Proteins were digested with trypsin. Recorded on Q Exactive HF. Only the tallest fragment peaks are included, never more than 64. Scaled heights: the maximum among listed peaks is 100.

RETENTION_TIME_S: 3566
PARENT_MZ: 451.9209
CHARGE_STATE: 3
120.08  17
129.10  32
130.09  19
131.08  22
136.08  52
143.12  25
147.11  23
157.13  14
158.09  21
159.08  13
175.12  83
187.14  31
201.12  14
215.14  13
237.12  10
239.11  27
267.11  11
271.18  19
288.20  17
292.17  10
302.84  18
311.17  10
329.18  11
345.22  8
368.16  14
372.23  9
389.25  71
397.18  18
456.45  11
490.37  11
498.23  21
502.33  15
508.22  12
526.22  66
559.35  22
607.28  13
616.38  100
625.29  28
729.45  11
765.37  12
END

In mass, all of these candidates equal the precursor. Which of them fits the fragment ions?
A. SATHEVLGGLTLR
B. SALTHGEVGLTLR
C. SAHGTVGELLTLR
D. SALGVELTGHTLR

Answer A: SATHEVLGGLTLR. How many b and y ions does each candidate match? 11 for A, 6 for B, 5 for C and 6 for D.

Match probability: 0.99
Interpreted peaks: a2 = 131.08; y1-NH3 = 158.09; b2 = 159.08; y1 = 175.12; int LT-CO = 187.14; int LT = 215.14; int TH = 239.11; y2-NH3 = 271.18; y2 = 288.20; int GGLT = 329.18; int THE = 368.16; y3-NH3 = 372.23; y3 = 389.25; b4 = 397.18; a5 = 498.23; y4 = 502.33; b5-H2O = 508.22; b5 = 526.22; y5 = 559.35; b6-H2O = 607.28; y6 = 616.38; b6 = 625.29; y7 = 729.45